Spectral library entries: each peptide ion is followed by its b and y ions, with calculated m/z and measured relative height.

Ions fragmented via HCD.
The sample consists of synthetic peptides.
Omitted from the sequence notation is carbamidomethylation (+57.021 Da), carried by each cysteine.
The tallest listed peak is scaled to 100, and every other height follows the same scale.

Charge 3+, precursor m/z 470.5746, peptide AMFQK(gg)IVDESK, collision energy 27
peak 147.113 I=7 "y1"
peak 203.085 I=25 "b2"
peak 234.145 I=29 "y2"
peak 289.145 I=4 "y5^2"
peak 345.687 I=2 "y6^2"
peak 350.153 I=5 "b3"
peak 360.679 I=5 "b5^2"
peak 363.187 I=15 "y3"
peak 417.221 I=1 "b6^2"
peak 466.756 I=15 "y7^2"
peak 478.214 I=69 "y4"
peak 530.785 I=9 "y8^2"
peak 577.283 I=100 "y5"
peak 604.320 I=65 "y9^2"
peak 669.840 I=10 "y10^2"
peak 690.367 I=34 "y6"
peak 720.350 I=20 "b5"
peak 833.434 I=9 "b6"
peak 932.505 I=18 "y7"
peak 1060.563 I=2 "y8"

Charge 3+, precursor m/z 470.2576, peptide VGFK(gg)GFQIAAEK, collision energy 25
peak 147.113 I=9 "y1"
peak 157.097 I=10 "b2"
peak 209.618 I=1 "y4^2"
peak 266.160 I=7 "y5^2"
peak 273.655 I=2 "b4^2"
peak 276.155 I=9 "y2"
peak 302.166 I=1 "b5^2"
peak 304.166 I=4 "b3"
peak 330.190 I=4 "y6^2"
peak 347.193 I=26 "y3"
peak 375.700 I=11 "b6^2"
peak 403.724 I=4 "y7^2"
peak 418.230 I=90 "y4"
peak 432.235 I=1 "y8^2"
peak 439.730 I=19 "b7^2"
peak 496.272 I=4 "b8^2"
peak 531.314 I=100 "y5"
peak 546.303 I=11 "b4"
peak 553.304 I=14 "y9^2"
peak 603.325 I=15 "b5"
peak 626.838 I=19 "y10^2"
peak 655.349 I=25 "y11^2"
peak 659.372 I=34 "y6"
peak 750.393 I=27 "b6"
peak 806.441 I=3 "y7"
peak 863.462 I=18 "y8"
peak 878.452 I=36 "b7"
peak 991.536 I=1 "b8"
peak 1105.600 I=1 "y9"

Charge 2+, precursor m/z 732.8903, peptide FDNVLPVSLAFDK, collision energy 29
peak 147.113 I=2 "y1"
peak 262.140 I=4 "y2"
peak 263.103 I=21 "b2"
peak 377.146 I=72 "b3"
peak 409.208 I=9 "y3"
peak 438.745 I=4 "y8^2"
peak 476.214 I=40 "b4"
peak 480.245 I=11 "y4"
peak 495.287 I=2 "y9^2"
peak 589.298 I=11 "b5"
peak 593.329 I=4 "y5"
peak 680.361 I=10 "y6"
peak 779.430 I=2 "y7"
peak 876.483 I=100 "y8"
peak 989.567 I=36 "y9"
peak 1088.635 I=4 "y10"
peak 1202.678 I=3 "y11"
peak 1317.705 I=2 "y12"

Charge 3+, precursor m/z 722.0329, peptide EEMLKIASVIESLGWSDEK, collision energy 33
peak 147.113 I=7 "y1"
peak 259.092 I=11 "b2"
peak 276.155 I=19 "y2"
peak 390.133 I=7 "b3"
peak 391.182 I=11 "y3"
peak 417.703 I=2 "y7^2"
peak 478.214 I=32 "y4"
peak 501.270 I=3 "b9^2"
peak 503.217 I=5 "b4"
peak 557.812 I=2 "b10^2"
peak 622.334 I=2 "b11^2"
peak 631.312 I=3 "b5"
peak 664.294 I=23 "y5"
peak 721.315 I=100 "y6"
peak 744.396 I=7 "b6"
peak 815.433 I=7 "b7"
peak 834.399 I=20 "y7"
peak 902.465 I=9 "b8"
peak 921.431 I=38 "y8"
peak 1001.534 I=25 "b9"
peak 1050.474 I=27 "y9"
peak 1114.618 I=4 "b10"
peak 1163.558 I=7 "y10"
peak 1330.692 I=2 "b12"

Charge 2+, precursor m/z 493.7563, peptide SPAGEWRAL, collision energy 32
peak 132.102 I=2 "y1"
peak 185.092 I=35 "b2"
peak 256.129 I=12 "b3"
peak 313.151 I=3 "b4"
peak 359.240 I=5 "y3"
peak 392.690 I=1 "b7^2"
peak 442.193 I=2 "b5"
peak 450.240 I=44 "y8^2"
peak 545.319 I=35 "y4"
peak 674.362 I=11 "y5"
peak 731.383 I=80 "y6"
peak 802.421 I=100 "y7"
peak 899.473 I=5 "y8"

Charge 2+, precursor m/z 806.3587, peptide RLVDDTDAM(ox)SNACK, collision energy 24
peak 147.113 I=18 "y1"
peak 307.143 I=64 "y2"
peak 369.261 I=9 "b3"
peak 378.181 I=32 "y3"
peak 484.288 I=100 "b4"
peak 579.255 I=28 "y5"
peak 599.315 I=89 "b5"
peak 617.772 I=9 "b11^2"
peak 653.291 I=36 "b12^2"
peak 726.291 I=10 "y6"
peak 815.389 I=100 "b7"
peak 886.427 I=16 "b8"
peak 1013.403 I=76 "y9"
peak 1033.462 I=31 "b9"
peak 1120.494 I=11 "b10"
peak 1128.430 I=66 "y10"
peak 1234.537 I=20 "b11"
peak 1305.574 I=57 "b12"
peak 1465.605 I=30 "b13"

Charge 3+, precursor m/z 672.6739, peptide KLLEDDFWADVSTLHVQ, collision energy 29
peak 147.076 I=93 "y1"
peak 242.186 I=5 "b2"
peak 246.145 I=6 "y2"
peak 355.270 I=9 "b3"
peak 383.204 I=32 "y3"
peak 484.313 I=7 "b4"
peak 496.288 I=16 "y4"
peak 524.261 I=25 "b8^2"
peak 559.779 I=8 "b9^2"
peak 578.293 I=4 "y10^2"
peak 597.336 I=27 "y5"
peak 599.340 I=10 "b5"
peak 617.293 I=10 "b10^2"
peak 684.367 I=100 "y6"
peak 710.343 I=5 "b12^2"
peak 714.367 I=21 "b6"
peak 783.436 I=30 "y7"
peak 861.435 I=94 "b7"
peak 898.463 I=47 "y8"
peak 969.500 I=26 "y9"
peak 1047.515 I=25 "b8"
peak 1118.552 I=13 "b9"
peak 1233.579 I=39 "b10"

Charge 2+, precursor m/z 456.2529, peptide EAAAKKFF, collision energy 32
peak 166.086 I=100 "y1"
peak 201.087 I=43 "b2"
peak 272.124 I=13 "b3"
peak 313.155 I=31 "y2"
peak 320.694 I=27 "y5^2"
peak 343.161 I=5 "b4"
peak 356.213 I=60 "y6^2"
peak 373.713 I=34 "b7^2"
peak 391.732 I=45 "y7^2"
peak 441.250 I=60 "y3"
peak 569.345 I=52 "y4"
peak 599.351 I=13 "b6"
peak 640.382 I=39 "y5"
peak 711.419 I=47 "y6"
peak 746.420 I=35 "b7"
peak 782.456 I=7 "y7"

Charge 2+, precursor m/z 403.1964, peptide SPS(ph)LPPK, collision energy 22
peak 147.113 I=60 "y1"
peak 185.092 I=17 "b2"
peak 244.166 I=22 "y2"
peak 341.218 I=100 "y3"
peak 352.090 I=3 "b3"
peak 454.302 I=25 "y4"